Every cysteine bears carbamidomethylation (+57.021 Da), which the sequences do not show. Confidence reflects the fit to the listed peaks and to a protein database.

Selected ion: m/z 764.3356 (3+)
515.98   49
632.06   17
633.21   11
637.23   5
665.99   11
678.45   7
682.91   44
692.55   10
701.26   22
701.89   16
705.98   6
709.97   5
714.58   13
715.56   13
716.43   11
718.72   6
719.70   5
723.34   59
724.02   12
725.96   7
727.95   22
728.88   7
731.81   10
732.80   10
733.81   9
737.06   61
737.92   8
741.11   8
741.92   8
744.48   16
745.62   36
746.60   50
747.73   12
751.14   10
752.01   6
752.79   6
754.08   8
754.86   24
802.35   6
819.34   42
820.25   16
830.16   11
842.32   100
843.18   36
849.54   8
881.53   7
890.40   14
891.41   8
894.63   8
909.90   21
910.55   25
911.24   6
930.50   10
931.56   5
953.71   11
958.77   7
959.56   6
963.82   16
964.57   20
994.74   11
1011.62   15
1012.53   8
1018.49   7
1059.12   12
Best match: AEEEAGTAGKEEAGAAGEEEAER - very strong
Formula: C90H143N27O43; Calculated monoisotopic mass: 2289.9833 Da; Intensity explained: 22%; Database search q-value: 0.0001; Protein: tRNA (guanine(26)-N(2))-dimethyltransferase (CHLRE_10g422000v5, A0A2K3D992); Protein positions: 570-592; Organism: Chlamydomonas reinhardtii
Labelled peaks:
515.98   49 = unknown
632.06   17 = unknown
633.21   11 = unknown
637.23   5 = b13++
665.99   11 = b14++
678.45   7 = unknown
682.91   44 = unknown
692.55   10 = unknown
701.26   22 = b15++
701.89   16 = unknown
705.98   6 = unknown
709.97   5 = unknown
714.58   13 = unknown
715.56   13 = unknown
716.43   11 = unknown
718.72   6 = unknown
719.70   5 = unknown
723.34   59 = unknown
724.02   12 = unknown
725.96   7 = unknown
727.95   22 = unknown
728.88   7 = unknown
731.81   10 = unknown
732.80   10 = unknown
733.81   9 = unknown
737.06   61 = b16++
737.92   8 = unknown
741.11   8 = unknown
741.92   8 = unknown
744.48   16 = unknown
745.62   36 = unknown
746.60   50 = unknown
747.73   12 = unknown
751.14   10 = unknown
752.01   6 = unknown
752.79   6 = unknown
754.08   8 = unknown
754.86   24 = unknown
802.35   6 = unknown
819.34   42 = y7
820.25   16 = y7 isotope
830.16   11 = b18++
842.32   100 = unknown
843.18   36 = unknown
849.54   8 = unknown
881.53   7 = y18++
890.40   14 = y8
891.41   8 = y8 isotope
894.63   8 = b19++
909.90   21 = unknown
910.55   25 = unknown
911.24   6 = unknown
930.50   10 = unknown
931.56   5 = unknown
953.71   11 = unknown
958.77   7 = unknown
959.56   6 = unknown
963.82   16 = unknown
964.57   20 = unknown
994.74   11 = b21++
1011.62   15 = unknown
1012.53   8 = unknown
1018.49   7 = y10
1059.12   12 = b22++

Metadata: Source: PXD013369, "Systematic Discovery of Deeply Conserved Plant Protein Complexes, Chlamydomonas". The origin of the sample is Chlamydomonas reinhardtii. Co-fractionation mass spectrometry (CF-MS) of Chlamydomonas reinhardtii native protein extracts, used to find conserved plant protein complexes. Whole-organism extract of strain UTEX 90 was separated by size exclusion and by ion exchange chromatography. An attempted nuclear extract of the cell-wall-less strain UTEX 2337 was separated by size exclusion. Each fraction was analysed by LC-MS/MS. The sample: run type: fraction series; material: whole cells; fraction: 50. Protease used: trypsin. Fragmentation was done with CID. Expect fragment mass errors of up to 0.5 m/z.